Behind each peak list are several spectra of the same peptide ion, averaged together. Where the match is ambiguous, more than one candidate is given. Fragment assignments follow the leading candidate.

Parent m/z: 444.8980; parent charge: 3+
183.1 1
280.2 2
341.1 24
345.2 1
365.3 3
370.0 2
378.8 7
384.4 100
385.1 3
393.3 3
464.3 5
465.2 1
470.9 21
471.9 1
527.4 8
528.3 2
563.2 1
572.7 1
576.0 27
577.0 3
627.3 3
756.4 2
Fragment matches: 627.3: y5; 756.4: y6 +E; 378.8: y6^2; 470.9: y8^2 +AI; 576.0: y10^2 +PL; 384.4: y10^3; 183.1: b2 +E[Glu->pyro-Glu]A; 280.2: b3 +P; 393.3: b4 +L; 464.3: b5 +A; 365.3: a4; 465.2: b5 M+1
ID: E[Glu->pyro-Glu]APLAIELDHDK
Estimated probability: 99%
PTMs: cyclisation to pyroglutamate on E1
Molecular formula: C59H93N15O20
Calculated monoisotopic mass: 1331.6721 Da
Bonds covered: 6 of 11
From protein: Large ribosomal subunit protein bL25 (rplY, P68919)
Protein positions: 35-46
Stretches of unproven order: E1-A2, L8-K12

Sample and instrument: Sample species: Escherichia coli. How were the ions fragmented? By CID. Fragment tolerance: 0.5 m/z.